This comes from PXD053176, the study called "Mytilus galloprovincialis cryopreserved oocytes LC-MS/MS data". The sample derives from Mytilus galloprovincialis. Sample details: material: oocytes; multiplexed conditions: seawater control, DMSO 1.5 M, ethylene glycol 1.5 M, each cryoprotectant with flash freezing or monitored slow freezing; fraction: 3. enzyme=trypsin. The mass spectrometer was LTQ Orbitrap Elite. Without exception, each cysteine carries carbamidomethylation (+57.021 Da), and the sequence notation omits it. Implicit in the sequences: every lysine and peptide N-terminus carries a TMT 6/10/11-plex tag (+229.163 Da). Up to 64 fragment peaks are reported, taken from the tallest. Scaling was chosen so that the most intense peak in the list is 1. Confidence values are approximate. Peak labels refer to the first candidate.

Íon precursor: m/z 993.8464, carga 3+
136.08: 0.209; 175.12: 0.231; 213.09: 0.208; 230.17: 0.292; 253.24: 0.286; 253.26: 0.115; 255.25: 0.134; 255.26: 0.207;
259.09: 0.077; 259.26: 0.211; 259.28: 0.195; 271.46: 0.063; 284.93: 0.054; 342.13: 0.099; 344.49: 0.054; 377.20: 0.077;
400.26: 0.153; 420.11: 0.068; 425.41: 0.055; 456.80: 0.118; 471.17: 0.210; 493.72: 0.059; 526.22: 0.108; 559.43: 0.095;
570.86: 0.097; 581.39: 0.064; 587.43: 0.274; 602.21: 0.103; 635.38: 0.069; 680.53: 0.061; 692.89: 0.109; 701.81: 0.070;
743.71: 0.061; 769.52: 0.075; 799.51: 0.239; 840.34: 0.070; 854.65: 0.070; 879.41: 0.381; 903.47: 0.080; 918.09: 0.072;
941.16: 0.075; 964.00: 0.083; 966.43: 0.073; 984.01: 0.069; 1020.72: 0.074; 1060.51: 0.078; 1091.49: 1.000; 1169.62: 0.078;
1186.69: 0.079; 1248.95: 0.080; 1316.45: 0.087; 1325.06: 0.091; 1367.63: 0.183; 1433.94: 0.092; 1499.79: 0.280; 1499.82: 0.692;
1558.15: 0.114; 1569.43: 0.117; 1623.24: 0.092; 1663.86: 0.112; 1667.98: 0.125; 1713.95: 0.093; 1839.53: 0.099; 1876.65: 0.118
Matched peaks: y1 (175.12), y3 (377.20), y7 (879.41), y9 (1091.49), y11 (1367.63), b1 (587.43), b3 (799.51), b3^2 (400.26), b4^2 (456.80), b6^2 (570.86), b7^2 (635.38), b8^2 (692.89), b9 (1499.79), a1 (559.43), PDE internal (342.13), PDEE internal (471.17), PDEEM internal (602.21), imm. Y (136.08), tag ion (230.17)
Peptide matches:
1. KPDLVEEDDLYIPDEEMLAMR (fairly confident, 90%)
Elemental formula: C125[13C]8H213N27[15N]2O43S2
Calculated monoisotopic mass: 2978.5023 Da
Precursor mass error: +5.1 ppm
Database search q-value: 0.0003
Measured neutral mass: 2978.517 Da
Order not shown by the fragments: P2-D3, V5-E6, Y11-I12, P13-D14, E15-L18, A19-M20